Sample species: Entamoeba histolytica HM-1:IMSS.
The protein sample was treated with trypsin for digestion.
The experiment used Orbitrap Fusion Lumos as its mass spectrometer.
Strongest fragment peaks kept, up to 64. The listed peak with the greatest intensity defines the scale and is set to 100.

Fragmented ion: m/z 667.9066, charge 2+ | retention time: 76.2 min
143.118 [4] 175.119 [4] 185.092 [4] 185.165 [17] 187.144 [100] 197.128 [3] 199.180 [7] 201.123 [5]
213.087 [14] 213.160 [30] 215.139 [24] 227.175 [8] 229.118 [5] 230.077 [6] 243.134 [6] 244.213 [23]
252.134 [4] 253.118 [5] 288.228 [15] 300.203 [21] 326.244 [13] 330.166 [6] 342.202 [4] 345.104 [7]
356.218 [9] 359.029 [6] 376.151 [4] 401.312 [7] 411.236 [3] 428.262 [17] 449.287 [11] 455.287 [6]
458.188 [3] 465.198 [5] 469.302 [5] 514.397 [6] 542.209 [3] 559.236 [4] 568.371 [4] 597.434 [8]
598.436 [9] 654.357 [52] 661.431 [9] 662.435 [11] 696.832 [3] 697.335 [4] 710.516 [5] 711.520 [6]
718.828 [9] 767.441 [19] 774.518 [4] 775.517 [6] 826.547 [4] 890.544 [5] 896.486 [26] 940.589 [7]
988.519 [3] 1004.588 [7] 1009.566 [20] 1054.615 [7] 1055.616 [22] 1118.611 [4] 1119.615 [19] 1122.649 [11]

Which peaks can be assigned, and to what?
175.119 y1+ +R | 428.262 y4+ +PGV | 654.357 y6+ +PE | 767.441 y7+ +I | 896.486 y8+ +E | 1009.566 y9+ +L | 1122.649 y10+ +L | 213.160 b2+ +VL | 326.244 b3+ +L | 568.371 b5+ +LE | 411.236 y4-NH3+ | 185.165 a2+ | 356.218 int. LLE | 469.302 int. LLLE

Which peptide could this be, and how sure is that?
  VLLLEIPEPGVR, probability 0.99

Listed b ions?
b2, b3 and b5.

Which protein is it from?
Phosphotransferase (EHI_098560, A0A8U0WP47), residues 67 to 78; it is shared, with other genes numbering 1.